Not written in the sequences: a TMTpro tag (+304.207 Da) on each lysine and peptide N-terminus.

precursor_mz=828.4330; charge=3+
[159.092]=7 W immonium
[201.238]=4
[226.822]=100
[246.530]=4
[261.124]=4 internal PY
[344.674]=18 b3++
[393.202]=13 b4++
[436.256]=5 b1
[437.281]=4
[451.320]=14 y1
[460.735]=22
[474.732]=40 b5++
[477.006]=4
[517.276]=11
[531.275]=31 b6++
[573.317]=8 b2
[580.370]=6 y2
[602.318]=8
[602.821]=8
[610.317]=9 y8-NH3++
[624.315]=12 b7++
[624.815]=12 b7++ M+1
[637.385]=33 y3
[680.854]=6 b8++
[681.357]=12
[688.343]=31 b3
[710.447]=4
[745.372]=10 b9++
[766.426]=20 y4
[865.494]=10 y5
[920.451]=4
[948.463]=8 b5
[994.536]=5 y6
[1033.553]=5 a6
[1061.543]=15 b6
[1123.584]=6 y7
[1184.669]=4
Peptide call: MHDPYLWLEEVEGEK 99%
Error: +2.9 ppm
Organism: Bdellovibrio bacteriovorus
Measured neutral mass: 2482.277 Da
Cleavage: one end was not made by the enzyme

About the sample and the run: Protease: trypsin. The instrument was Orbitrap Fusion Lumos.